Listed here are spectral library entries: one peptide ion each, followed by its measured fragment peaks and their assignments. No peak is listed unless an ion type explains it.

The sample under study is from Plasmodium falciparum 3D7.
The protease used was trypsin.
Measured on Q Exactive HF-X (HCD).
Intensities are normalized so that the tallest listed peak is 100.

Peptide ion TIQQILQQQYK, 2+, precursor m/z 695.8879
129.1028 71 y1-H2O
187.1448 100 a2
215.1397 28 b2
310.1765 15 y2
325.1886 10 b3-H2O
343.1970 11 b3
420.2260 7 y3-H2O
438.2311 10 y3
471.2586 9 b4
548.2861 7 y4-H2O
549.2646 12 y4-NH3
566.2972 11 y4
807.4385 32 y6
808.4528 19 b7-NH3
920.5204 22 y7
1031.5522 7 y8-NH3
1048.5752 14 y8
1159.6091 10 y9-NH3
1176.6438 10 y9
How sure: 0.99